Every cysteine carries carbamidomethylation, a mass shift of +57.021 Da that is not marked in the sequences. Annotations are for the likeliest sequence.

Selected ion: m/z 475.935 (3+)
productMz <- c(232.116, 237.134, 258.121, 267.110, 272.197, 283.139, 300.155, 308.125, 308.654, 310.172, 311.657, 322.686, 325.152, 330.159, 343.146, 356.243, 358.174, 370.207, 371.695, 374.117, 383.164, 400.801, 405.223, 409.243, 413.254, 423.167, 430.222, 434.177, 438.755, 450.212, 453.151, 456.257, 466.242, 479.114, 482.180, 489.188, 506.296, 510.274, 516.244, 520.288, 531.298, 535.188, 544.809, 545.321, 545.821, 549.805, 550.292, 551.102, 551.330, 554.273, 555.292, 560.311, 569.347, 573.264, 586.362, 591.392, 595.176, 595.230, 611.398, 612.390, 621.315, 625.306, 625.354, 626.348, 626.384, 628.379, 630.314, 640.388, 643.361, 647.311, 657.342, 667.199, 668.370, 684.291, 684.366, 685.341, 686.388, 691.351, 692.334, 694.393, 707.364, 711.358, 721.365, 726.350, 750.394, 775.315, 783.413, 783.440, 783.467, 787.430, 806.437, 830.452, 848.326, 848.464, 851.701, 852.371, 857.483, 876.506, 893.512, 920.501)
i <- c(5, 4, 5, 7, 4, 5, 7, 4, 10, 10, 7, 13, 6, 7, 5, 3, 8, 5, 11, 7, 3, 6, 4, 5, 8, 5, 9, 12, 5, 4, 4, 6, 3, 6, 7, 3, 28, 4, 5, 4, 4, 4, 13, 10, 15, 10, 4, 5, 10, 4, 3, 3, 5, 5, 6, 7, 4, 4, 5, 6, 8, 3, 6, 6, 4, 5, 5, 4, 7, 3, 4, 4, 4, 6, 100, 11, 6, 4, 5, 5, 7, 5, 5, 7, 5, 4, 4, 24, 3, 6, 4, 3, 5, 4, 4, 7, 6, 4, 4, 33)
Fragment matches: 684.366 (b6), 920.501 (b8), 506.296 (y4), 783.440 (b7), 549.805 (b10-H2O++), 310.172 (y2), 551.330 (b5-H2O), 643.361 (y5), 300.155 (internal ADL), 456.257 (b4), 409.243 (y3), 569.347 (b5), 550.292 (b10-NH3++)
Putative peptide: LRADLDVHPVYK, near certain, 99%
Molecular formula: C65H104N18O18 | Monoisotopic mass: 1424.7776 Da | Share of listed intensity explained: 34% | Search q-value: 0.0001 | Protein: Carbamoyl phosphate synthase large chain (carB, Q57C24) | Residues: 570-581 | Taxon: Brucella abortus | Order taken from the database: L1-D4, Y11-K12

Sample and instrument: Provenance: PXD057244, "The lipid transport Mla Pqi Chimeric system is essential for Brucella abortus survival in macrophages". This sample is of Brucella abortus origin. Sample details: material: cell lysate; extract: Strep-tag affinity pull-down of MpcA (MagStrep XT beads). Proteins were proteolysed with trypsin. Data were collected on timsTOF Pro.